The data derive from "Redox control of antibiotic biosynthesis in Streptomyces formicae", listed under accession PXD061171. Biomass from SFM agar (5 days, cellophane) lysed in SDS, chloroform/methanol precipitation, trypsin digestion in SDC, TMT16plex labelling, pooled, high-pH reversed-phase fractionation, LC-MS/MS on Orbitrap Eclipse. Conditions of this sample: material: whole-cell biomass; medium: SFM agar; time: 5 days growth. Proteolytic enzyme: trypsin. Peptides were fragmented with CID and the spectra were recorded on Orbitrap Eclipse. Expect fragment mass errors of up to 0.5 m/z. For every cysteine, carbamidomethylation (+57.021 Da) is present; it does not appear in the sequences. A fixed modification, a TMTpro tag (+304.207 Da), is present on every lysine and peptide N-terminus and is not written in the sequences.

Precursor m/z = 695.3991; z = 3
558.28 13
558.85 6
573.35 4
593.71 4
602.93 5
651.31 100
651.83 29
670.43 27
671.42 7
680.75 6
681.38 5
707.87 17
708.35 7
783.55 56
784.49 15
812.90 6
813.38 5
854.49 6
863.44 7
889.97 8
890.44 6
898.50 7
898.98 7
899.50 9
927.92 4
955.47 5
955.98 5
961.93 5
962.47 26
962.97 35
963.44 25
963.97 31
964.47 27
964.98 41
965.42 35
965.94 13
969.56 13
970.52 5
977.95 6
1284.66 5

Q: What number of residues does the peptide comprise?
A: 15 amino acid residues.

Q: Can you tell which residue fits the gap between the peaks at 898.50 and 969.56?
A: Delta = 71.06; match: alanine (A) (residue mass 71.04).

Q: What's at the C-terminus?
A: Arginine, written R.

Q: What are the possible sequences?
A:
- ERPIWEADIPLTAIR	very high

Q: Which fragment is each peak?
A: b6^2 at 558.28; b8^2 at 651.31; y6 at 670.43; y6 M+1 at 671.42; b9^2 at 707.87; y7 at 783.55; y7 M+1 at 784.49; b11^2 at 812.90; b12-18^2 at 854.49; b12^2 at 863.44; b13-18^2 at 889.97; y8 at 898.50; b13^2 at 898.98; b14^2 at 955.47; y9 at 969.56; y9 M+1 at 970.52; y11 at 1284.66

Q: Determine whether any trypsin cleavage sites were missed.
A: There are none.

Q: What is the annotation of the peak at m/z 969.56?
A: mz=969.56; ion=y9; description=the last 9 residues (ADIPLTAIR), charge 1+

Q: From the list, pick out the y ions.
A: y6, y7, y8, y9 and y11.

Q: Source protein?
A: AB hydrolase-1 domain-containing protein (KY5_7314c, A0A291QL91), residues 201 to 215.